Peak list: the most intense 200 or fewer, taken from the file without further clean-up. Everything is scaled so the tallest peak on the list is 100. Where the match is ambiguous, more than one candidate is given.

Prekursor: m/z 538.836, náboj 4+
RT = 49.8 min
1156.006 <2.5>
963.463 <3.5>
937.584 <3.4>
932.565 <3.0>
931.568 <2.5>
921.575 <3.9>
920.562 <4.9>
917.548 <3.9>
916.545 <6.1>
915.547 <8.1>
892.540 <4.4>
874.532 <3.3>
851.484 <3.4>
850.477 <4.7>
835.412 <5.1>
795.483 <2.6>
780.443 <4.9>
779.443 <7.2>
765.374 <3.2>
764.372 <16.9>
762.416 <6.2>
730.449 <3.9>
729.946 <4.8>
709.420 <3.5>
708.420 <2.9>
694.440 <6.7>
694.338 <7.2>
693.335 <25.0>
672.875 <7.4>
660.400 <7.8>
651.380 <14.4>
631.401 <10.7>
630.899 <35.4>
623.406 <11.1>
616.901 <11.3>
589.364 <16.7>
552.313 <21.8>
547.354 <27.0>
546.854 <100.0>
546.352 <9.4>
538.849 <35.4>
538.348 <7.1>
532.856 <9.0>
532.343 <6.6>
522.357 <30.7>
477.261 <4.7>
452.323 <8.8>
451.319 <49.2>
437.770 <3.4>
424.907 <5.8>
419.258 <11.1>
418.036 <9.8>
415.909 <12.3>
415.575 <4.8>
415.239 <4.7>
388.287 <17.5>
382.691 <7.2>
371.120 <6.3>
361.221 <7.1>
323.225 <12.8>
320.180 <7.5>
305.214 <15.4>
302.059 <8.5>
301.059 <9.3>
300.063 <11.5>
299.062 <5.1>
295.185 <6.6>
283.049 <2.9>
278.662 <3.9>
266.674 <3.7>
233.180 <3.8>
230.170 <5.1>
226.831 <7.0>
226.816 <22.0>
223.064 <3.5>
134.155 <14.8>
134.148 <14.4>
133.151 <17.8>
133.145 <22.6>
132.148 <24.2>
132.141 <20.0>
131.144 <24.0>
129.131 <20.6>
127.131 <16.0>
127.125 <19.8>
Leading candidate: [TMTpro]-NLGAK[TMTpro]PAPTATAK[TMTpro]
How sure: confident
Theoretical neutral mass: 2151.3197 Da; Explained intensity: 56%; Cleavages seen: 11 of 12; Species: Bdellovibrio bacteriovorus; Precursor neutral mass: 2151.315 Da
Assignments:
127.125: reporter
127.131: reporter
129.131: reporter
131.144: reporter
132.141: reporter
132.148: reporter
133.145: reporter
133.151: reporter
134.148: reporter
134.155: reporter
305.214: cleaved tag
419.258: b1
437.770: y6-H2O++
451.319: y1
452.323: y1 13C
522.357: y2
532.343: b2
546.854: b5++
547.354: b5++ 13C
589.364: b3
623.406: y3
630.899: b7++
631.401: b7++ 13C
660.400: b4
694.440: y4
729.946: b9++
730.449: b9++ 13C
795.483: y5
874.532: y6-H2O
892.540: y6

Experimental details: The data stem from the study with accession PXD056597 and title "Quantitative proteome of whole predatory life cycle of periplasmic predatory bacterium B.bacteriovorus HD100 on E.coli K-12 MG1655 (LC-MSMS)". The sample was sourced from Bdellovibrio bacteriovorus HD100. Experimental condition: strain: HD100 and K-12 MG1655; material: cell pellet; genotype: wild type; medium: Ca/HEPES buffer. Cleaved with trypsin. MS/MS acquired on Orbitrap Fusion Lumos.